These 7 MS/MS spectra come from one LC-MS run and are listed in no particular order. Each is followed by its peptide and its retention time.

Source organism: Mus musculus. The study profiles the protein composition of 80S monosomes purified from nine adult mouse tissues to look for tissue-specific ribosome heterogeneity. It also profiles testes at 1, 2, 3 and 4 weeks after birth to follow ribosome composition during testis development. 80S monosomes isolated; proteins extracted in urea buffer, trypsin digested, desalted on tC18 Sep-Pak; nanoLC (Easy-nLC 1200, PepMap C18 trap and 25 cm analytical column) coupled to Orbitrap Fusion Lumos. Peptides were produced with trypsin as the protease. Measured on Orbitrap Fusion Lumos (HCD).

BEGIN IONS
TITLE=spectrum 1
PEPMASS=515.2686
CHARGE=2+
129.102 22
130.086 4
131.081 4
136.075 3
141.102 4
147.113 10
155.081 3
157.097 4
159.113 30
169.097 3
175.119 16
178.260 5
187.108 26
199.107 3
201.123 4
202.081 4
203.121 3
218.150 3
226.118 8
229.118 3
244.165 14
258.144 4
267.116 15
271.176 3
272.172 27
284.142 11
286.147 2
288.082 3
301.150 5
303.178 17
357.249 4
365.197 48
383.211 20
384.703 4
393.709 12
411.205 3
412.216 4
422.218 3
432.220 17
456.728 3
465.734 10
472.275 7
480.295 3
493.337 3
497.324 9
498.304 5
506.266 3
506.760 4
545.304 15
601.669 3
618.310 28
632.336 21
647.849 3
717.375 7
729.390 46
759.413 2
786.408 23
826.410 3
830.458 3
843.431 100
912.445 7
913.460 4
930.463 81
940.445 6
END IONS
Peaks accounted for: y1 +R 175.119 | y2 +Q 303.178 | y3 +E 432.220 | y4 +L 545.304 | y5 +S 632.336 | y6 +P 729.390 | y6(2+) 365.197 | y7 +G 786.408 | y7(2+) 393.709 | y8 +G 843.431 | y8(2+) 422.218 | y9 +S 930.463 | y9(2+) 465.734 | b2 +VS 187.108 | b4 +GG 301.150 | y7-18(2+) 384.703 | y8-17 826.410 | y9-18 912.445 | y9-18(2+) 456.728 | b2-18 169.097 | b3-18 226.118 | a2 159.113 | precursor-18(2+) 506.266 | precursor-17(2+) 506.760 | internal-GP 155.081 | internal-SL 201.123 | internal-SGG 202.081
Top candidate: VSGGPSLEQR (confidence 99%)
Recorded at 18.2 min

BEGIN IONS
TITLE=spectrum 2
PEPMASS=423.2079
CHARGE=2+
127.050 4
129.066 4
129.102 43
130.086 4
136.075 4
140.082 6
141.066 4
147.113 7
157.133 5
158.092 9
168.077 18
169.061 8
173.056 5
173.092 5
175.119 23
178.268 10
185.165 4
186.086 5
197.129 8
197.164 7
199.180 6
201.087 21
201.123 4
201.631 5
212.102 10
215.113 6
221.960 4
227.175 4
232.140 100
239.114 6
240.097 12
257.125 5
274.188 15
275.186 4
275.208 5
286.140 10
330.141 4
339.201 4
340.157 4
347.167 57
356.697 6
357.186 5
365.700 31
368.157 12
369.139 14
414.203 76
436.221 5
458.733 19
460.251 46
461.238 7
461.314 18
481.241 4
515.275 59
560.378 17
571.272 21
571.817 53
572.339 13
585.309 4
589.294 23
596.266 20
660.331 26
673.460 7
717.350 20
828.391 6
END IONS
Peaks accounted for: y1 +R 175.119 | y2 +G 232.140 | y3 +D 347.167 | y4 +I 460.251 | y5 +E 589.294 | y6 +A 660.331 | y7 +G 717.350 | b2 +QG 186.086 | b3 +A 257.125 | y2-17 215.113 | y3-17 330.141 | b2-18 168.077 | b2-17 169.061 | b3-18 239.114 | b3-17 240.097 | b4-18 368.157 | b4-17 369.139 | b5-18 481.241 | b6-18 596.266 | a2 158.092 | precursor-18(2+) 414.203 | internal-GA 129.066 | internal-DG 173.056 | internal-AE-28 173.092 | internal-AE 201.087 | internal-IDG 286.140
Top candidate: QGAEIDGR (confidence 99%)
Recorded at 11.0 min

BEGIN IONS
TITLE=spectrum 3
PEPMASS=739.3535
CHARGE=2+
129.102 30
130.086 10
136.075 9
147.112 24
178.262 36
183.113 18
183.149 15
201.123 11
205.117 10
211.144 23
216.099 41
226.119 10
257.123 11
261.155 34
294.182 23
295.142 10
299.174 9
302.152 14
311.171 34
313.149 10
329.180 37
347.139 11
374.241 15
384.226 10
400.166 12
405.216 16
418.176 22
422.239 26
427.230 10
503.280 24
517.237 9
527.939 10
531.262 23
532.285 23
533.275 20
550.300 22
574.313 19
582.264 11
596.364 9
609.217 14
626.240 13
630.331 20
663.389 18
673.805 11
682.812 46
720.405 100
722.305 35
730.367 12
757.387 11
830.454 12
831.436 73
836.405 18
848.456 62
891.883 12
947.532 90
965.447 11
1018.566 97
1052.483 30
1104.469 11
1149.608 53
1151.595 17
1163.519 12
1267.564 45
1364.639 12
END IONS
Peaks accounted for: y1 +K 147.112 | y2 +N 261.155 | y3 +I 374.241 | y4 +E 503.280 | y5 +A 574.313 | y7 +MM 836.405 | y8 +E 965.447 | y9 +S 1052.483 | y11 +SQ 1267.564 | y12 +P 1364.639 | y12(2+) 682.812 | b2 +LP 211.144 | b10 1104.469 | y1-18 129.102 | y1-17 130.086 | y10-17 1163.519 | y10-17(2+) 582.264 | y12-18(2+) 673.805 | a2 183.149 | internal-PSQ-18 295.142 | internal-PSQ 313.149
Top candidate: LPSQSEMMAEINK (confidence 99%)
Looks chimeric with: LSQMAVQGLQQFK/2 at m/z 739.39, with b2 201.123 | y2 294.182 | b3 329.180 | y3 422.239 | b5 531.262 | y4 550.300 | b6 630.331 | y6 720.405 | y7 848.456 | y8 947.532 | y9 1018.566 | y10 1149.608
Recorded at 57.8 min

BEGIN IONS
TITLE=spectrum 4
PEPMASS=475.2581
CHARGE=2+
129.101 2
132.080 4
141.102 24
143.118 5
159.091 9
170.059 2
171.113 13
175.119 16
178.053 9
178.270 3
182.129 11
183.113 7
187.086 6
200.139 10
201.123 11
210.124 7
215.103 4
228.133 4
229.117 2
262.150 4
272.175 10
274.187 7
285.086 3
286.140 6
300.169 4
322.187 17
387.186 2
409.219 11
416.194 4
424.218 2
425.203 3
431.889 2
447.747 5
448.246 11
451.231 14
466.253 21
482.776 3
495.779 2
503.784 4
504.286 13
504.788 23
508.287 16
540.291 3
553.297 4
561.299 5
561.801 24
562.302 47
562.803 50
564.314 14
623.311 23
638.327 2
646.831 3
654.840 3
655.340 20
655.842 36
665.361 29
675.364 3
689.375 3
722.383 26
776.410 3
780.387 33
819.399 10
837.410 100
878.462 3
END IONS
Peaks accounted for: y1 +R 175.119 | y2 +S 262.150 | y3 +F 409.219 | y4 +V 508.287 | y5 +D 623.311 | y6 +V 722.383 | b2 +QV 228.133 | b2-18 210.124 | b4-18 424.218 | b4-17 425.203 | a2 200.139 | precursor-18(2+) 466.253
Top candidate: QVVDVFSR (confidence 99%)
Looks chimeric with: IGDTIEFR/2 at m/z 475.75, with b2 171.113 | b3 286.140 | y2 322.187 | b4 387.186 | y3 451.231 | y4 564.314 | y5 665.361 | y6 780.387 | y7 837.410
Recorded at 44.9 min

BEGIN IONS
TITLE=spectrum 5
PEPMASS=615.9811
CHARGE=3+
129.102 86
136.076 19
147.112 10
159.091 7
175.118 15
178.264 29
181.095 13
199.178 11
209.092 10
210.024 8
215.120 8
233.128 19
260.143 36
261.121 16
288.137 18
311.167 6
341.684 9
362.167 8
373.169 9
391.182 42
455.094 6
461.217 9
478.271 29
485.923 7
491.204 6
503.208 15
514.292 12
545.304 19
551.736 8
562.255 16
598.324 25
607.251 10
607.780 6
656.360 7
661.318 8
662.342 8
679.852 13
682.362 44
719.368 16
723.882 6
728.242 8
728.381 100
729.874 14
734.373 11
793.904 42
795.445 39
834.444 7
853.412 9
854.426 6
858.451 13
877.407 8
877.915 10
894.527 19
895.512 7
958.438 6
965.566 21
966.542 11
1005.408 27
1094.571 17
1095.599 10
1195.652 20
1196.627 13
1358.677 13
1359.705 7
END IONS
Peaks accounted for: y1 +R 175.118 | y4 +EIQ 545.304 | y5 +H 682.362 | y5(2+) 341.684 | y6 +I 795.445 | y10 1195.652 | y10(2+) 598.324 | y11(2+) +Y 679.852 | y12(2+) +P 728.381 | y12(3+) 485.923 | y13(2+) +M 793.904 | b2 +MK 260.143 | b3 +M 391.182 | y12-18(2+) 719.368 | b3-18 373.169 | internal-PY-28 233.128 | internal-PY 261.121 | internal-PYTEAV 661.318 | Imm-Y 136.076
Top candidate: MKMPYTEAVIHEIQR (confidence 99%)
Recorded at 55.4 min

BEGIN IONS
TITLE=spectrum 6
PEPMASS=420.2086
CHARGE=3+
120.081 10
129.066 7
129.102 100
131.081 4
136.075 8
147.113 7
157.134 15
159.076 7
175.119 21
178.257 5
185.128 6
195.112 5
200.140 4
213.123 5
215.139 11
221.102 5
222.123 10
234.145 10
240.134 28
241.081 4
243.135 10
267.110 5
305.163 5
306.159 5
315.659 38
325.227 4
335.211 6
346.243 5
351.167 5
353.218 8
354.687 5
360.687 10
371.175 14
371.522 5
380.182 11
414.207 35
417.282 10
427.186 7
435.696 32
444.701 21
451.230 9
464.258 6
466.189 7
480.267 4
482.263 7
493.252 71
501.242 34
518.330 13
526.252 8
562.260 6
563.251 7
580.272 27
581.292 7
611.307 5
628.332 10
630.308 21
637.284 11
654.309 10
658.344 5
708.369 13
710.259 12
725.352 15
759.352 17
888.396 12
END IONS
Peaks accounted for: y1 +R 175.119 | y4 +GNF 493.252 | y5 +H 630.308 | y5(2+) 315.659 | y6 +E 759.352 | y6(2+) 380.182 | y7 +E 888.396 | y7(2+) 444.701 | y8(2+) +I 501.242 | y2-17 305.163 | y6-18(2+) 371.175 | y7-18(2+) 435.696 | b2-18 240.134 | b3-18 353.218 | b4-18 482.263 | b5-18 611.307 | precursor-18(3+) 414.207 | internal-IE-28 215.139 | internal-IE 243.135 | internal-EH 267.110 | Imm-F 120.081
Top candidate: EKIEEHGNFR (confidence 99%)
Recorded at 10.5 min

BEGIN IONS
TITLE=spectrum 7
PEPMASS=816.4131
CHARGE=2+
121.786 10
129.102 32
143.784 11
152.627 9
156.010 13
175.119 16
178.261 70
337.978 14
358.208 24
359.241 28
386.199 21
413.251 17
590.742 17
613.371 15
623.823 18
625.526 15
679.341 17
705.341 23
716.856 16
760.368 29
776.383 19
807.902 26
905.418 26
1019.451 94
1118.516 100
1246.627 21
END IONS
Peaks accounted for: y1 +R 175.119 | y3 +IA 359.241 | y6 +AC(+57.02)D 705.341 | y7 +A 776.383 | y8 +E 905.418 | y9 +N 1019.451 | y10 +V 1118.516 | y11 +K 1246.627 | y11(2+) 623.823 | b4 386.199 | b6 +KV 613.371 | y12-17(2+) 679.341 | a4 358.208 | precursor-17(2+) 807.902 | internal-GQKV 413.251
Top candidate: ISGQKVNEAAC(+57.02)DIAR (confidence 99%)
Recorded at 28.0 min